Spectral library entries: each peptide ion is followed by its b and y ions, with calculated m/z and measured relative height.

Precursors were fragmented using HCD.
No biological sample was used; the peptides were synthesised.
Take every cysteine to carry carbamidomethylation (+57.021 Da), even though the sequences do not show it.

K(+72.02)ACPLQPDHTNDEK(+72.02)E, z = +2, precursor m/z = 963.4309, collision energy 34
1) 272.160(100) b2
2) 348.177(61) y2
3) 944.396(36) y7
4) 1156.475(84) y9
5) 1494.671(88) y12

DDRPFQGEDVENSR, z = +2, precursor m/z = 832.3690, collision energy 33
1) 175.119(100) y1
2) 262.151(3) y2
3) 376.194(11) y3
4) 387.162(20) b3
5) 505.237(3) y4
6) 604.305(29) y5
7) 631.283(4) b5
8) 639.291(7) y11^2
9) 717.342(39) y12^2
10) 719.332(4) y6
11) 774.856(55) y13^2
12) 905.396(14) y8
13) 945.406(6) b8
14) 1033.454(3) y9
15) 1060.433(23) b9
16) 1159.501(4) b10
17) 1180.523(3) y10
18) 1277.576(23) y11
19) 1288.544(10) b11
20) 1402.587(4) b12

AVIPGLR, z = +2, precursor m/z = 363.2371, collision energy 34
1) 171.113(29) b2
2) 175.119(23) y1
3) 221.642(18) y4^2
4) 288.203(3) y2
5) 345.224(14) y3
6) 381.250(1) b4
7) 442.277(100) y4
8) 555.361(21) y5
9) 654.430(1) y6

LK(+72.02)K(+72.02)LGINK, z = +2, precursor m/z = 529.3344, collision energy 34
1) 147.113(47) y1
2) 261.156(56) y2
3) 314.207(61) b2
4) 374.240(13) y3
5) 431.261(54) y4
6) 472.792(24) y7^2
7) 514.324(44) b3
8) 544.345(49) y5
9) 627.408(4) b4
10) 684.429(15) b5
11) 744.461(100) y6
12) 944.578(42) y7

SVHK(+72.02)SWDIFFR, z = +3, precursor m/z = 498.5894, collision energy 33
1) 175.119(36) y1
2) 187.108(4) b2
3) 235.132(3) y3^2
4) 306.161(10) b5^2
5) 322.187(34) y2
6) 324.167(23) b3
7) 399.201(3) b6^2
8) 456.714(6) b7^2
9) 469.256(100) y3
10) 524.283(26) b4
11) 582.340(49) y4
12) 611.315(22) b5
13) 654.330(2) y9^2
14) 697.367(46) y5
15) 797.394(3) b6
16) 883.446(4) y6
17) 912.421(30) b7